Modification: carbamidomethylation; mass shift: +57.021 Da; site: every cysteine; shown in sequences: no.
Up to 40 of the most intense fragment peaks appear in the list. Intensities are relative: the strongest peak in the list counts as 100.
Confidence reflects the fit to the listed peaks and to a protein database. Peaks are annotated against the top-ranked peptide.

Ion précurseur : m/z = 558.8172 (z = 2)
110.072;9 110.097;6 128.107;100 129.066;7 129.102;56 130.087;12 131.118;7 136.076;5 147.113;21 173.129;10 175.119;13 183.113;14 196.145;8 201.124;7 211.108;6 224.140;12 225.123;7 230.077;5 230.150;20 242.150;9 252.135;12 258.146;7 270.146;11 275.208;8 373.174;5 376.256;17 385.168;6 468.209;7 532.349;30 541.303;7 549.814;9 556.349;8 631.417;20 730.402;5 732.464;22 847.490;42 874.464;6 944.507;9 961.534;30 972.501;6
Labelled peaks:
147.113 → y1
275.208 → y2
376.256 → y3
532.349 → y5
631.417 → y6
732.464 → y7
847.490 → y8
961.534 → y9
270.146 → b2
385.168 → b3
129.102 → y1-H2O
130.087 → y1-NH3
944.507 → y9-NH3
252.135 → b2-H2O
468.209 → b4-H2O
128.107 → a1
242.150 → a2
549.814 → parent-H2O^2+
173.129 → int. TV-CO
183.113 → int. TV-H2O
201.124 → int. TV
230.077 → int. ND
230.150 → int. TK
258.146 → int. TVG
373.174 → int. DTVG
Matches:
#1 [Acetyl]-LNDTVGVTKK | 85%
Modifications: acetylation on the N-terminus | Molecular formula: C48H85N13O17 | Theoretical neutral mass: 1115.6186 Da | Precursor error: +1.1 ppm | Bonds covered: 8 of 9 | Protein's organism: Homo sapiens | Neutral mass: 1115.620 Da | Order taken from the database: G6-V7

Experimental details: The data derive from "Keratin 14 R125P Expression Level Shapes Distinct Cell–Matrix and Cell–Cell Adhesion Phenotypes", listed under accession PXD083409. Species sampled: Homo sapiens. Conditions of this sample: material: integrin adhesion complexes from keratinocytes; time: 72 h culture; extract: DTBP-crosslinked integrin adhesion complex isolation, in-gel trypsin digestion. Digestion: trypsin. Instrument | Q Exactive HF.